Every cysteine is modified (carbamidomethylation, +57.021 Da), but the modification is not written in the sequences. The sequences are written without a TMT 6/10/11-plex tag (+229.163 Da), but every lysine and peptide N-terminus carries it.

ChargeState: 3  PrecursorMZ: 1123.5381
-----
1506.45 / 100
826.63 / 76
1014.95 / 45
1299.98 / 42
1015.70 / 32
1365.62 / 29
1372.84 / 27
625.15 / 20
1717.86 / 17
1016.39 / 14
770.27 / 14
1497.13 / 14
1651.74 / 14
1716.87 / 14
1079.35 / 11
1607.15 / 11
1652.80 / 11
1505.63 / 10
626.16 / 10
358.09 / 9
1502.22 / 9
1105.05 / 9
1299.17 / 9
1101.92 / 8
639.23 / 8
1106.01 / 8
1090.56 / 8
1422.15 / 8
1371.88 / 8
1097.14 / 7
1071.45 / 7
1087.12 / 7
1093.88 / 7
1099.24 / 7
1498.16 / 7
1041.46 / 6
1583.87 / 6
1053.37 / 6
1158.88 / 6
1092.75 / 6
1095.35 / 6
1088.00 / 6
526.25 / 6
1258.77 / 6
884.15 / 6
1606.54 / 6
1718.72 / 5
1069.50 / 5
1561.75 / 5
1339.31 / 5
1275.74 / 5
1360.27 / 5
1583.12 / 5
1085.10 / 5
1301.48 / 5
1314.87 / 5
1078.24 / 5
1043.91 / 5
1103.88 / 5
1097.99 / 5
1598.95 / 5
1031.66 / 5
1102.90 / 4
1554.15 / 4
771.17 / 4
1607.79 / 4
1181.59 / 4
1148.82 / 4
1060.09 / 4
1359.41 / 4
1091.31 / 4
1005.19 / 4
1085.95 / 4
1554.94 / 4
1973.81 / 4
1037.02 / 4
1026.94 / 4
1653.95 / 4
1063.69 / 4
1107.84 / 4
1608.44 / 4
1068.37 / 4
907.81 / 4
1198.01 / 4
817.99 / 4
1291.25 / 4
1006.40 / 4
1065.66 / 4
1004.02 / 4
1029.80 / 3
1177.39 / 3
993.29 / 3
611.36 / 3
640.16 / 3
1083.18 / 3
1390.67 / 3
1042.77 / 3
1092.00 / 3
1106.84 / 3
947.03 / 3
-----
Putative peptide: QPAIMPGQ(+0.98)SYGLEDGSCSYKDFSESR
Probability correct: 60%
Next best: QPAIMPGQSYGLEDGSCSYKDFSESR as its M+1 isotope, probability 20%
Observed mass: 3367.592 Da
Assignments, assuming the first: y5 (625.15); y12 (1651.74); y12++ (826.63); y21++ (1299.98); y22++ (1365.62); y23++ (1422.15); y25++ (1506.45); b1 (358.09); b3 (526.25); b4 (639.23); b5 (770.27); b8 (1053.37); b14 (1717.86); b21++ (1372.84); b24++ (1554.15); y7-H2O (1079.35); y25-H2O++ (1497.13); y5 13C (626.16); b4 13C (640.16); b5 13C (771.17); y12 13C (1652.80); b14 13C (1718.72)

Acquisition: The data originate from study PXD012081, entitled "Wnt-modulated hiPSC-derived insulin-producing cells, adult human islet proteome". The material is from Homo sapiens. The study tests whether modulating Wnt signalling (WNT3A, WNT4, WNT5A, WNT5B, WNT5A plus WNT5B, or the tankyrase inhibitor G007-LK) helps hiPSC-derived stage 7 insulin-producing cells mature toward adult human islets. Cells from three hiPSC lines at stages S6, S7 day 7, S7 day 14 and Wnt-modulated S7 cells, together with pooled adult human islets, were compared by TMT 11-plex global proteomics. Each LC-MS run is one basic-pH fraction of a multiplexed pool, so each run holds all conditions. The sample: run type: fraction series; material: hiPSC-derived pancreatic endocrine cells and adult pancreatic islets (mixed in TMT pool); extract: basic pH reversed-phase peptide fraction. Protease used: trypsin. Instrument: Orbitrap Fusion, CID. Expect fragment mass errors of up to 0.5 m/z.